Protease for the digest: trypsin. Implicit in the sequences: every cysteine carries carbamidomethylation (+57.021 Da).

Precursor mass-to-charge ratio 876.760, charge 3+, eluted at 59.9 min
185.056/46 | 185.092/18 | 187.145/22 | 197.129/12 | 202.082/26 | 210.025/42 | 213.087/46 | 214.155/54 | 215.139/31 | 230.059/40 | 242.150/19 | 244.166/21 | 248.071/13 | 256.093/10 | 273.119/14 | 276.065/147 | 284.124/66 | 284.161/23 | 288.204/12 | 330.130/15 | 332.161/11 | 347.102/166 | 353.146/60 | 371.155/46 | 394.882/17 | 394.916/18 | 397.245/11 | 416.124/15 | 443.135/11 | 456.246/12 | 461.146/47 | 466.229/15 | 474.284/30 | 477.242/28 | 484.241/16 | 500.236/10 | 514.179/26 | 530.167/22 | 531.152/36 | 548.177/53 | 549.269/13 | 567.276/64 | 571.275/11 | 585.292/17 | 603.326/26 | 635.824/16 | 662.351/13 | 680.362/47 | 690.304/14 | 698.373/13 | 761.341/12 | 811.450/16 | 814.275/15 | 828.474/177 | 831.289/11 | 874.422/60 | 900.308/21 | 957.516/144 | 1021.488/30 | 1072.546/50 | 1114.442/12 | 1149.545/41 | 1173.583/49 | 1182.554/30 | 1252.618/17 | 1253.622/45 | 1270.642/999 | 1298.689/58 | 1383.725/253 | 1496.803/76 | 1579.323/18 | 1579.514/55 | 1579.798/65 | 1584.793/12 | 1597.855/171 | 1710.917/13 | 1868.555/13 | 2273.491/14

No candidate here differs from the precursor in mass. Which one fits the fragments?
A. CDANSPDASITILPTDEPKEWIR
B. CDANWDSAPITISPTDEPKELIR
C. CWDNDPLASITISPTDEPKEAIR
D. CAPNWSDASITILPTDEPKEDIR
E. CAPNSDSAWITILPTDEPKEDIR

(A)
Match counts for b and y ions: 17 for A, 4 for B, 2 for C, 1 for D and 1 for E.

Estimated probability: 99%
Peak assignments: 185.09 [internal SP], 187.15 [internal IT-CO], 197.13 [internal IT-H2O], 202.08 [internal NS], 213.09 [internal PD], 215.14 [internal IT], 248.07 [a2+], 273.12 [internal ANS], 276.07 [b2+], 284.12 [internal PDA], 288.20 [y2+], 347.10 [b3+], 371.16 [internal SPDA], 443.14 [b4-H2O+], 461.15 [b4+], 474.28 [y3+], 484.24 [internal EPKE], 530.17 [b5-H2O+], 531.15 [b5-NH3+], 548.18 [b5+], 585.29 [internal PDASIT], 603.33 [y4+], 635.82 [y10++], 811.45 [y6-NH3+], 814.28 [b8-NH3+], 828.47 [y6+], 831.29 [b8+], 900.31 [b9-H2O+], 957.52 [y7+], 1072.55 [y8+], 1114.44 [b11-H2O+], 1173.58 [y9+], 1253.62 [y10-NH3+], 1270.64 [y10+], 1383.73 [y11+], 1496.80 [y12+], 1597.86 [y13+]